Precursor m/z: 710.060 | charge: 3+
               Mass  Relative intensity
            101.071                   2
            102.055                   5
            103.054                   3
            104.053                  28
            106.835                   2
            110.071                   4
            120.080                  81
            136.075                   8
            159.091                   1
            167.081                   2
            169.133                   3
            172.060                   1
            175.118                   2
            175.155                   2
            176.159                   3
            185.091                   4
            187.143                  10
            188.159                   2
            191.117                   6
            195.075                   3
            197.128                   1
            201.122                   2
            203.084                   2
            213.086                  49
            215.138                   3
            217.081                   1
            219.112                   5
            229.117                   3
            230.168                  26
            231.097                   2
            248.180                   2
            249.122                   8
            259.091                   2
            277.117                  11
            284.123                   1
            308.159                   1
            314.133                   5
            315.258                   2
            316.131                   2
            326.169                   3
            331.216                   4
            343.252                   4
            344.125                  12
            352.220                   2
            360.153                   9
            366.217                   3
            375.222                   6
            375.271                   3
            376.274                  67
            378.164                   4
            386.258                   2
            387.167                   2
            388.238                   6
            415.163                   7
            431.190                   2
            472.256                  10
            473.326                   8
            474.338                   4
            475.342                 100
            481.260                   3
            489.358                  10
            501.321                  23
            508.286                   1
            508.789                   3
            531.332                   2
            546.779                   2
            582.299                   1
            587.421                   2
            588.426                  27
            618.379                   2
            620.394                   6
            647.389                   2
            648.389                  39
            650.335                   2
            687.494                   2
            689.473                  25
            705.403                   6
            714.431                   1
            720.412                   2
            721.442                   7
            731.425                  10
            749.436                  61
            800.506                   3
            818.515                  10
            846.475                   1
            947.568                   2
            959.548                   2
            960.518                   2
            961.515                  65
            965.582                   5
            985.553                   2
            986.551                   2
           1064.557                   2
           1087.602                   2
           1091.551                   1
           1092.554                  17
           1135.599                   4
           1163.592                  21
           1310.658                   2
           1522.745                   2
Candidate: (+229.16)-TGLFTPDMAFETIVK(+229.16)
Chance of being right: 99%
Elemental formula: C93[13C]8H160N18[15N]2O27S
Monoisotopic mass: 2127.1692 Da
Share of listed intensity explained: 84%
Cleavages seen: 13 of 14
Observed mass: 2127.158 Da
Residues whose order the peaks leave open: P6-D7
Peak annotations: 102.055 is imm E, 104.053 is imm M, 120.080 is imm F, 185.091 is int PD-CO, 187.143 is int TI-CO, 191.117 is int AF-CO, 197.128 is int TI-H2O, 203.084 is int MA, 213.086 is int PD, 215.138 is int TI, 219.112 is int AF, 230.168 is tag ion, 231.097 is int ET, 249.122 is int FT, 277.117 is int FE, 314.133 is int TPD, 331.216 is b1, 344.125 is int PDM, 360.153 is int FET-H2O, 376.274 is y1, 378.164 is int FET, 388.238 is b2, 415.163 is int PDMA, 473.326 is a3, 475.342 is y2, 501.321 is b3, 588.426 is y3, 620.394 is a4, 648.389 is b4, 689.473 is y4, 721.442 is a5, 731.425 is b5-H2O, 749.436 is b5, 800.506 is y5-H2O, 818.515 is y5, 947.568 is y6-H2O, 961.515 is b7, 965.582 is y6, 1064.557 is a8, 1092.554 is b8, 1135.599 is a9, 1163.592 is b9, 1310.658 is b10, 1522.745 is b12-H2O

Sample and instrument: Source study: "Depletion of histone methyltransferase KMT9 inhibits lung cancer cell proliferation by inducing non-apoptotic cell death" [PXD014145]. The biological material was derived from Homo sapiens. Conditions of this sample: strain: A549; material: cells; time: 3 days after transfection; medium: DMEM with 10% fetal calf serum; mixed conditions: siControl and siKMT9alpha knock-down, 4 replicates each. Digest: trypsin. Run on Q Exactive, fragmented with HCD.